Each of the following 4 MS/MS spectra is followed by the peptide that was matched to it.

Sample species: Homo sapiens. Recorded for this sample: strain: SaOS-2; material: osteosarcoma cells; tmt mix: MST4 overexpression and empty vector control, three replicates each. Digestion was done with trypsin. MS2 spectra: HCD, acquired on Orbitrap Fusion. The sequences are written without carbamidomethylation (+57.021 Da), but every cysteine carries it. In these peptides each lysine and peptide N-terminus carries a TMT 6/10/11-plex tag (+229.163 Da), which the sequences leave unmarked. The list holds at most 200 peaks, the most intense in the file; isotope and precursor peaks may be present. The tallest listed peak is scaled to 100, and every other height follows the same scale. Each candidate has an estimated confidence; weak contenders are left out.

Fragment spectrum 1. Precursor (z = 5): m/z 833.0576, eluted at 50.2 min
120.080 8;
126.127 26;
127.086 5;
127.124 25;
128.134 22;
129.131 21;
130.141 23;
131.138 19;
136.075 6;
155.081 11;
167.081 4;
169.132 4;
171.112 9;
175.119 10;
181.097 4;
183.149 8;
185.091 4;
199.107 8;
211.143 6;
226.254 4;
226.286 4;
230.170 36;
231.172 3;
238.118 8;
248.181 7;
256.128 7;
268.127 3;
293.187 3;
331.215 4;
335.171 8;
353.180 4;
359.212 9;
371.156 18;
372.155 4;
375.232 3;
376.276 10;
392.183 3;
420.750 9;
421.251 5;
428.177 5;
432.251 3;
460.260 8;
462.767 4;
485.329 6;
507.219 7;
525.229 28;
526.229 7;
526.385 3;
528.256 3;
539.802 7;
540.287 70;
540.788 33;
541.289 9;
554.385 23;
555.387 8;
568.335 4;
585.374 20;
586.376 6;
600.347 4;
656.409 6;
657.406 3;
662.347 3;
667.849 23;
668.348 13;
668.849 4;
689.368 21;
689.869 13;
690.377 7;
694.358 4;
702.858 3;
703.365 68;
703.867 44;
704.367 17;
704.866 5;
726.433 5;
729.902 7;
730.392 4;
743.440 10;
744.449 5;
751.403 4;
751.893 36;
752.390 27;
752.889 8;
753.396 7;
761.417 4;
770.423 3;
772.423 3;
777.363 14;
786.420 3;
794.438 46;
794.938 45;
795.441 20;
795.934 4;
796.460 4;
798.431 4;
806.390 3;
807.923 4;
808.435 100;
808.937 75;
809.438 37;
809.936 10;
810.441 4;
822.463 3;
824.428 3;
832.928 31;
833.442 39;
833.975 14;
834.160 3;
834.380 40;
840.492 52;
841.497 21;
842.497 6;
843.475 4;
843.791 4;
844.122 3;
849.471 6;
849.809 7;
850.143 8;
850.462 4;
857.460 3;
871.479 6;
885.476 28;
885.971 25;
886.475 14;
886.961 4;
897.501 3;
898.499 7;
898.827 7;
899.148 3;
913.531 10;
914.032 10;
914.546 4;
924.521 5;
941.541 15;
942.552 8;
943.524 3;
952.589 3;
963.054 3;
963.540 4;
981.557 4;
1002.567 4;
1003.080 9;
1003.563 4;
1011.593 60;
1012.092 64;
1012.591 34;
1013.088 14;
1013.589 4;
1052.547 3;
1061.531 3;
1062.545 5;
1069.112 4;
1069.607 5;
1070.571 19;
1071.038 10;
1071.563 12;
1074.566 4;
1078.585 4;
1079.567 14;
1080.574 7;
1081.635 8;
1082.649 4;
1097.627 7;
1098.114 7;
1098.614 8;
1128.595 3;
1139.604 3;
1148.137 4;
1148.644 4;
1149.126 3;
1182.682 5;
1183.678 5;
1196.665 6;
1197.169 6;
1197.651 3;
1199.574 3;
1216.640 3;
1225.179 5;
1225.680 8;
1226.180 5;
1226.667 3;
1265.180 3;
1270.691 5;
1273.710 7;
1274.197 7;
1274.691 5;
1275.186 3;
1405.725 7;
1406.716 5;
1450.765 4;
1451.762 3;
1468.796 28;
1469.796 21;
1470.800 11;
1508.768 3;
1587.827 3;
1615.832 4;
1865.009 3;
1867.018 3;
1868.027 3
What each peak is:
* 175.119 = y1 +R
* 375.232 = y3 +LS
* 585.374 = y5 +PL
* 293.187 = y5^2
* 656.409 = y6 +A
* 743.440 = y7 +S
* 840.492 = y8 +P
* 420.750 = y8^2
* 941.541 = y9 +T
* 1270.691 = y12 +SLE
* 1468.796 = y14 +PT
* 913.531 = y15^2 +K
* 1011.593 = y17^2 +PV
* 1069.112 = y18^2 +D
* 1148.137 = y20^2 +TG
* 1196.665 = y21^2 +P
* 1225.179 = y22^2 +G
* 1273.710 = y23^2 +P
* 849.471 = y23^3
* 761.417 = y36^5
* 359.212 = b1 +E
* 460.260 = b2 +T
* 1079.567 = b8
* 540.287 = b8^2
* 667.849 = b11^2 +PTG
* 1405.725 = b12 +A
* 703.365 = b12^2
* 751.893 = b13^2 +P
* 808.435 = b14^2 +L
* 885.476 = b16^2 +PG
* 898.499 = b23^3
* 924.521 = y9-NH3
* 1003.080 = y17-NH3^2
* 1265.180 = y23-NH3^2
* 850.462 = b6-NH3
* 1062.545 = b8-NH3
* 694.358 = b12-H2O^2
* 1061.531 = b20-H2O^2
* 331.215 = a1
* 127.086 = internal PG-CO
* 155.081 = internal PG
* 167.081 = internal PS-H2O
* 171.112 = internal TP-CO
* 181.097 = internal TP-H2O
* 183.149 = internal PL-CO
* 185.091 = internal PS
* 199.107 = internal TP
* 211.143 = internal PL
* 238.118 = internal TPG-H2O
* 256.128 = internal TPG
* 353.180 = internal PGPT
* 371.156 = internal DPTG
* 525.229 = internal PGPTGD
* 554.385 = internal PVK
* 230.170 = intact tag
* 126.127 = tag reporter
* 127.124 = tag reporter
* 128.134 = tag reporter
* 129.131 = tag reporter
* 130.141 = tag reporter
* 131.138 = tag reporter
* 231.172 = intact tag iso1
* 421.251 = y8^2 iso1
* 526.229 = internal PGPTGD iso1
* 540.788 = b8^2 iso1
* 541.289 = b8^2 iso2
* 555.387 = internal PVK iso1
* 586.376 = y5 iso1
* 668.348 = b11^2 iso1
* 668.849 = b11^2 iso2
* 703.867 = b12^2 iso1
* 704.367 = b12^2 iso2
* 704.866 = b12^2 iso3
* 744.449 = y7 iso1
* 752.390 = b13^2 iso1
* 752.889 = b13^2 iso2
* 753.396 = b13^2 iso3
* 808.937 = b14^2 iso1
* 809.438 = b14^2 iso2
* 809.936 = b14^2 iso3
* 841.497 = y8 iso1
* 842.497 = y8 iso2
* 849.809 = y23^3 iso1
* 850.143 = y23^3 iso2
* 885.971 = b16^2 iso1
* 886.475 = b16^2 iso2
* 898.827 = b23^3 iso1
* 914.032 = y15^2 iso1
* 942.552 = y9 iso1
* 1012.092 = y17^2 iso1
* 1012.591 = y17^2 iso2
* 1013.088 = y17^2 iso3
* 1069.607 = y18^2 iso1
* 1080.574 = b8 iso1
* 1148.644 = y20^2 iso1
* 1197.169 = y21^2 iso1
* 1225.680 = y22^2 iso1
* 1226.180 = y22^2 iso2
* 1406.716 = b12 iso1
* 1469.796 = y14 iso1
* 1470.800 = y14 iso2
Assignment: ETPGRPPDPTGAPLPGPTGDPVKPTSLETPSAPLLSR - confident
Monoisotopic mass: 4160.2523 Da
Explained intensity: 70%
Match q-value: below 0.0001
Precursor neutral mass: 4160.252 Da

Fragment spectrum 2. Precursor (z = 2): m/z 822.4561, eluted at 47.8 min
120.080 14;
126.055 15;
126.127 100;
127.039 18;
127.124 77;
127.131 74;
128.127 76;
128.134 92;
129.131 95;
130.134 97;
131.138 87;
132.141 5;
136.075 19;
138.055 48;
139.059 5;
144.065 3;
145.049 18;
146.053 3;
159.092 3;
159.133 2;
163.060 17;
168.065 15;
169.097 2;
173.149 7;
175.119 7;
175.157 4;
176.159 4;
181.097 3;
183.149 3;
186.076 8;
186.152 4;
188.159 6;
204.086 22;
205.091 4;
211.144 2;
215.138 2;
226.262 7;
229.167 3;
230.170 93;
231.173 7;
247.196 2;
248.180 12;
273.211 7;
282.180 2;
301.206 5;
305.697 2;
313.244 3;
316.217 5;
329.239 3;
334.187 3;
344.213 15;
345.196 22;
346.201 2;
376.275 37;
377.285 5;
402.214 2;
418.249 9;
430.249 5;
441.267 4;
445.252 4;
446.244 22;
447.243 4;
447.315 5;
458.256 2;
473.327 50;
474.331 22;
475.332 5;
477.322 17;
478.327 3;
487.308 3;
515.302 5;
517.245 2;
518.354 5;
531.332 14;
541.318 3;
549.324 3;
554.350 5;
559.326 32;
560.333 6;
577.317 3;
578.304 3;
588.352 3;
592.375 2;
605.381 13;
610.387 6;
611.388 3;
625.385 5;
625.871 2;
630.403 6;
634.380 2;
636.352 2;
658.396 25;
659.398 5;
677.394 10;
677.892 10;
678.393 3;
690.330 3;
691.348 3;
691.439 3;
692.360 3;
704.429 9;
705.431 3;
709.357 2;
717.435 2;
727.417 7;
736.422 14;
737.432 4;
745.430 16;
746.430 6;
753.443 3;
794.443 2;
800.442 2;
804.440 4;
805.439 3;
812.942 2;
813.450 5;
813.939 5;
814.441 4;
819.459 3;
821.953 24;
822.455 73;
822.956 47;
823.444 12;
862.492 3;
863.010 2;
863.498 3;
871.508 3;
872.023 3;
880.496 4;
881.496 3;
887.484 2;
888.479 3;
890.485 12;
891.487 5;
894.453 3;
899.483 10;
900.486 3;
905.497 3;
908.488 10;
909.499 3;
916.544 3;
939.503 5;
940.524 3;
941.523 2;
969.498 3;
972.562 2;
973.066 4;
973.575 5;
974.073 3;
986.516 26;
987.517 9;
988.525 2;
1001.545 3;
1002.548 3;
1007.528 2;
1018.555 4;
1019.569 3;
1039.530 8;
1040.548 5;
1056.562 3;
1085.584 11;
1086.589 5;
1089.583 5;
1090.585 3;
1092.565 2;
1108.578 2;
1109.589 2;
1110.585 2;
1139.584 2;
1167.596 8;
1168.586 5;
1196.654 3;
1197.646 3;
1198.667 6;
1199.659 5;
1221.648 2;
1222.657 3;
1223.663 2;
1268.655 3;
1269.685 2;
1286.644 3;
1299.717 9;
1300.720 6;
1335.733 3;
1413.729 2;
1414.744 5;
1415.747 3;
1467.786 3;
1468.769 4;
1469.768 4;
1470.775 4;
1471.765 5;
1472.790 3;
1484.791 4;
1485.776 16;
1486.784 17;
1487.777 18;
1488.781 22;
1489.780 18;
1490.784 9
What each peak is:
* 376.275 = y1 +K
* 477.322 = y2 +T
* 605.381 = y3 +Q
* 736.422 = y4 +M
* 899.483 = y5 +Y
* 986.516 = y6 +S
* 1085.584 = y7 +V
* 1198.667 = y8 +L
* 1299.717 = y9 +T
* 345.196 = b1 +D
* 446.244 = b2 +T
* 559.326 = b3 +L
* 658.396 = b4 +V
* 745.430 = b5 +S
* 908.488 = b6 +Y
* 1039.530 = b7 +M
* 1167.596 = b8 +Q
* 588.352 = y3-NH3
* 969.498 = y6-NH3
* 541.318 = b3-H2O
* 727.417 = b5-H2O
* 890.485 = b6-H2O
* 418.249 = a2
* 531.332 = a3
* 630.403 = a4
* 717.435 = a5
* 880.496 = a6
* 813.450 = p-H2O^2
* 813.939 = p-NH3^2
* 822.455 = p^2
* 136.075 = Y immonium
* 230.170 = intact tag
* 126.127 = tag reporter
* 127.124 = tag reporter
* 127.131 = tag reporter
* 128.127 = tag reporter
* 128.134 = tag reporter
* 129.131 = tag reporter
* 130.134 = tag reporter
* 131.138 = tag reporter
* 132.141 = tag reporter iso1
* 231.173 = intact tag iso1
* 346.201 = b1 iso1
* 447.243 = b2 iso1
* 478.327 = y2 iso1
* 560.333 = b3 iso1
* 659.398 = b4 iso1
* 746.430 = b5 iso1
* 814.441 = p-NH3^2 iso1
* 822.956 = p^2 iso1
* 881.496 = a6 iso1
* 891.487 = b6-H2O iso1
* 900.486 = y5 iso1
* 909.499 = b6 iso1
* 987.517 = y6 iso1
* 988.525 = y6 iso2
* 1086.589 = y7 iso1
* 1300.720 = y9 iso1
Assignment: DTLVSYMQTK - confident
Monoisotopic mass: 1642.9006 Da
Explained intensity: 62%
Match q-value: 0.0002
Precursor neutral mass: 1642.898 Da

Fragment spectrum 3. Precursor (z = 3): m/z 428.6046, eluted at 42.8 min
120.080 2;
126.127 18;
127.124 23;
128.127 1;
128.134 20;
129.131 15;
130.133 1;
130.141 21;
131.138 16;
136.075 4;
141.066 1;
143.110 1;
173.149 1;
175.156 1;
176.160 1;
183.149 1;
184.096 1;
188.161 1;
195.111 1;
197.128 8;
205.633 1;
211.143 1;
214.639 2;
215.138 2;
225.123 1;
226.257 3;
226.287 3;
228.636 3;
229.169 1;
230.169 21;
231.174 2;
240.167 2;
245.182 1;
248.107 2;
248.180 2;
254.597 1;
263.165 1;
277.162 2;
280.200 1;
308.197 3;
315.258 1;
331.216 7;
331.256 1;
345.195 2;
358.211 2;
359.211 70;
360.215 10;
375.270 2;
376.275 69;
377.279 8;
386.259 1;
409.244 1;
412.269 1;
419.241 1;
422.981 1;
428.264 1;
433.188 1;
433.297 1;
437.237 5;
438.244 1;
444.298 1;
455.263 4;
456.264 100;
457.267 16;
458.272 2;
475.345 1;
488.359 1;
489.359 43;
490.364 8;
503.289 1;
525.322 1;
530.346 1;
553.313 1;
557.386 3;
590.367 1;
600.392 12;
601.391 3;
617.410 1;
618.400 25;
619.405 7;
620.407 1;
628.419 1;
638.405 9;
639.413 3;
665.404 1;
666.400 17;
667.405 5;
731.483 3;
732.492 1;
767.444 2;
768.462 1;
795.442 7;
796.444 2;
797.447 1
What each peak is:
* 376.275 = y1 +K
* 489.359 = y2 +L
* 245.182 = y2^2
* 618.400 = y3 +E
* 731.483 = y4 +L
* 359.211 = b1 +E
* 456.264 = b2 +P
* 553.313 = b3 +P
* 666.400 = b4 +L
* 795.442 = b5 +E
* 600.392 = y3-H2O
* 331.216 = a1
* 525.322 = a3
* 638.405 = a4
* 767.444 = a5
* 183.149 = internal PL-CO
* 195.111 = internal PP
* 211.143 = internal PL
* 308.197 = internal PPL
* 437.237 = internal PPLE
* 230.169 = intact tag
* 126.127 = tag reporter
* 127.124 = tag reporter
* 128.127 = tag reporter
* 128.134 = tag reporter
* 129.131 = tag reporter
* 130.133 = tag reporter
* 130.141 = tag reporter
* 131.138 = tag reporter
* 231.174 = intact tag iso1
* 360.215 = b1 iso1
* 377.279 = y1 iso1
* 438.244 = internal PPLE iso1
* 457.267 = b2 iso1
* 458.272 = b2 iso2
* 490.364 = y2 iso1
* 601.391 = y3-H2O iso1
* 619.405 = y3 iso1
* 620.407 = y3 iso2
* 639.413 = a4 iso1
* 667.405 = b4 iso1
* 732.492 = y4 iso1
* 796.444 = b5 iso1
* 797.447 = b5 iso2
Assignment: EPPLELK - confident
Monoisotopic mass: 1282.7902 Da
Explained intensity: 88%
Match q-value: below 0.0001
Precursor neutral mass: 1282.792 Da

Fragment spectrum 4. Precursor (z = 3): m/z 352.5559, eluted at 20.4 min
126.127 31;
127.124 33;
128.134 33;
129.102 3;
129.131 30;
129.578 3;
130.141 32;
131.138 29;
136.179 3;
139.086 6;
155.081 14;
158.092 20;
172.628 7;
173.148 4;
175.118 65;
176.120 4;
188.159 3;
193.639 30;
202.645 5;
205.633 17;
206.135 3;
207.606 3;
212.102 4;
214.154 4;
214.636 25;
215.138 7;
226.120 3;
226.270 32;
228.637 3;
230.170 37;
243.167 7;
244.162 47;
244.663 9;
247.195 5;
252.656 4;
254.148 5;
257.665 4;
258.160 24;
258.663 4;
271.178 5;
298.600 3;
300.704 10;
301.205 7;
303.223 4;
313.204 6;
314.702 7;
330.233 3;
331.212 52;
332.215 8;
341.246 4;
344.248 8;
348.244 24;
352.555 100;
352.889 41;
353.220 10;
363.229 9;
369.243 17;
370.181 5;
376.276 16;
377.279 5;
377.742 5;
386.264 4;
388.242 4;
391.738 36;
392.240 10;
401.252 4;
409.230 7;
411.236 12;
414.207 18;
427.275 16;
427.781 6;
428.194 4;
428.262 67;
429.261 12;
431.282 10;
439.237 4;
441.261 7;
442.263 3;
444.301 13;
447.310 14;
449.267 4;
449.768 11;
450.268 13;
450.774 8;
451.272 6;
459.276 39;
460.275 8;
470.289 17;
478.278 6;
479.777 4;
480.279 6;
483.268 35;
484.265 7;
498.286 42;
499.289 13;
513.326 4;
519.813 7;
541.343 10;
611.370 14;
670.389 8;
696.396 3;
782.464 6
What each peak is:
* 175.118 = y1 +R
* 331.212 = y3 +GV
* 428.262 = y4 +P
* 214.636 = y4^2
* 541.343 = y5 +L
* 271.178 = y5^2
* 670.389 = y6 +E
* 386.264 = b1 +R
* 193.639 = b1^2
* 258.160 = b2^2 +E
* 314.702 = b3^2 +L
* 363.229 = b4^2 +P
* 782.464 = b5 +G
* 391.738 = b5^2
* 158.092 = y1-NH3
* 411.236 = y4-NH3
* 498.286 = b2-NH3
* 611.370 = b3-NH3
* 352.555 = p^3
* 155.081 = internal PG
* 254.148 = internal PGV
* 230.170 = intact tag
* 126.127 = tag reporter
* 127.124 = tag reporter
* 128.134 = tag reporter
* 129.131 = tag reporter
* 130.141 = tag reporter
* 131.138 = tag reporter
* 176.120 = y1 iso1
* 215.138 = y4^2 iso1
* 258.663 = b2^2 iso1
* 332.215 = y3 iso1
* 352.889 = p^3 iso1
* 353.220 = p^3 iso2
* 392.240 = b5^2 iso1
* 429.261 = y4 iso1
* 499.289 = b2-NH3 iso1
Assignment: RELPGVR - confident
Monoisotopic mass: 1054.6450 Da
Explained intensity: 60%
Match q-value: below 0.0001
Precursor neutral mass: 1054.646 Da